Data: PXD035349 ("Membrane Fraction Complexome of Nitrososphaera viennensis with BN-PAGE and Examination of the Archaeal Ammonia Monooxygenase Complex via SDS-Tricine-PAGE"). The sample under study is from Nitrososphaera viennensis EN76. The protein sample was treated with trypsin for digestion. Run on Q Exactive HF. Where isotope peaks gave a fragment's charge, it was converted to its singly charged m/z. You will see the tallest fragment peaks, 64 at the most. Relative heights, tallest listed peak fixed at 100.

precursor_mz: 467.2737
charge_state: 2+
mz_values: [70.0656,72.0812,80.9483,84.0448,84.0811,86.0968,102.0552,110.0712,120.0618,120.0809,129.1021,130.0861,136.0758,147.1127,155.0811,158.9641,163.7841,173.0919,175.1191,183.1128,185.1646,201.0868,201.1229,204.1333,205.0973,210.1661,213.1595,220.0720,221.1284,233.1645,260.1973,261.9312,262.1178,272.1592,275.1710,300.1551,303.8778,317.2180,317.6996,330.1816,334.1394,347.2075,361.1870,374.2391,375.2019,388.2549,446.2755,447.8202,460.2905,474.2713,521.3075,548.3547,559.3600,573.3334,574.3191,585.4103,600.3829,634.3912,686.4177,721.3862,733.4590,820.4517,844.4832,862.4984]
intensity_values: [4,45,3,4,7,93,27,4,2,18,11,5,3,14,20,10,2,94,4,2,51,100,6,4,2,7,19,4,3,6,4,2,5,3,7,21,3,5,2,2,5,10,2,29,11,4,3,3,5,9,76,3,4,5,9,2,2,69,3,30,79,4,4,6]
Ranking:
* AEVIFGGIK, 99%
Chemical formula: C44H72N10O12 | Cleavages seen: 8 of 8 | Neutral mass: 932.533 Da
Peak annotations:
immonium V: 72.0812
immonium E-H2O: 84.0448
immonium K-NH3: 84.0811
immonium L/I: 86.0968
immonium E: 102.0552
immonium F: 120.0809
y1-H2O: 129.1021
y1-NH3: 130.0861
y1: 147.1127
a2: 173.0919
internal-VI-CO: 185.1646
b2: 201.0868
internal-FG: 205.0973
internal-VI: 213.1595
y2: 260.1973
internal-FGG: 262.1178
a3: 272.1592
b3: 300.1551
y3: 317.2180
y6^2+: 317.6996
y4: 374.2391
internal-IFGG: 375.2019
y5: 521.3075
y6: 634.3912
y7: 733.4590
y8: 862.4984